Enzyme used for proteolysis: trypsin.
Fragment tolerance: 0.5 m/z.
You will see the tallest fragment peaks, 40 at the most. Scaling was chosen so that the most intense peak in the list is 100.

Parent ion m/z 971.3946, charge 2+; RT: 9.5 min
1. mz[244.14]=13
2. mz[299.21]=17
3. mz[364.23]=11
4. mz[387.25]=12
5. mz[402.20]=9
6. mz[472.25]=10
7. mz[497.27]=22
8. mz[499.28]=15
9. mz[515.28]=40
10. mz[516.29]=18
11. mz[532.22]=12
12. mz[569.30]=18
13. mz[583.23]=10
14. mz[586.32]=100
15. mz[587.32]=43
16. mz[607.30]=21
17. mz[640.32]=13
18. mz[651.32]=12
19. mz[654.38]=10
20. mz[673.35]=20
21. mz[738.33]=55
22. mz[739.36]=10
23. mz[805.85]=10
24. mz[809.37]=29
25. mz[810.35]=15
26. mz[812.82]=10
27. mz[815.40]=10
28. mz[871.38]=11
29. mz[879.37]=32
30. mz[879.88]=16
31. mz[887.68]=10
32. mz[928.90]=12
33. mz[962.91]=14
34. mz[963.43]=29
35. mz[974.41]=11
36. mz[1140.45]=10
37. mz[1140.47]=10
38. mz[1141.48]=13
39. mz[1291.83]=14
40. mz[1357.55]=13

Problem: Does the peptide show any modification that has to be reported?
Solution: No reportable modification.

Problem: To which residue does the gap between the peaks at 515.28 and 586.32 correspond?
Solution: A gap of 71.04 fits alanine (A), residue mass 71.04.

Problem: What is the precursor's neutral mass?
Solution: 1940.775 Da; that is (m/z − 1.00728) times 2.

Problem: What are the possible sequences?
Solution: ALNSEASEDSEAMDEESK (confident)

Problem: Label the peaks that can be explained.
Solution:
299.21: b3
497.27: b5-H2O
515.28: b5
516.29: b5 M+1
569.30: b6-NH3
586.32: b6
587.32: b6 M+1
607.30: y5
673.35: b7
738.33: y6
739.36: y6 M+1
809.37: y7
810.35: y7 M+1
879.37: y16(2+)
1140.45: y10

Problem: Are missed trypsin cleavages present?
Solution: No missed cleavages.

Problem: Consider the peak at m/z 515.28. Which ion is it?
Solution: The ion b5 accounts for m/z 515.28: the first 5 residues (ALNSE), charge 1+.